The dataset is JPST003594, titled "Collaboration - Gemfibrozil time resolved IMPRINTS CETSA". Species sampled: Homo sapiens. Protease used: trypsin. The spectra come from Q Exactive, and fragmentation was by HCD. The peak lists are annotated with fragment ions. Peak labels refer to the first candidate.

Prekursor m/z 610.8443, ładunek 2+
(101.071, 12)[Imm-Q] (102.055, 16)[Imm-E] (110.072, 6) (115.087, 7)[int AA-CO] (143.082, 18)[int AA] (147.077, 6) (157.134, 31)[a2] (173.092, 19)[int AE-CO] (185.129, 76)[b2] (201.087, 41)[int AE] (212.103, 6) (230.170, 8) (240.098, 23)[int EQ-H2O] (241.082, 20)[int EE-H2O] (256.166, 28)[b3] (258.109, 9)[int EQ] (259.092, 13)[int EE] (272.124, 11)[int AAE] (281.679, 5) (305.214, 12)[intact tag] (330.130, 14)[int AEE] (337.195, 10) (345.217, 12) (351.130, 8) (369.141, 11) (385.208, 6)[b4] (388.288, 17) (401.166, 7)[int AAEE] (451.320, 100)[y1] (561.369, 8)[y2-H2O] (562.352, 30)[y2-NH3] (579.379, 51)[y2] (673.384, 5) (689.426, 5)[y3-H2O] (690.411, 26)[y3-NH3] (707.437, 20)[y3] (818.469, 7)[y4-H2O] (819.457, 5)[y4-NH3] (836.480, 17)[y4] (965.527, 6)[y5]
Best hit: LAAEEQQK[TMTpro]
ID confidence: almost certain, 99%
Mods: a TMTpro tag on K8 | Elemental formula: C46[13C]7H90N12[15N]2O18 | Monoisotopic mass: 1219.6733 Da | Error: +0.6 ppm | Share of listed intensity explained: 87% | Taxon: Homo sapiens | Order not shown by the fragments: L1-A2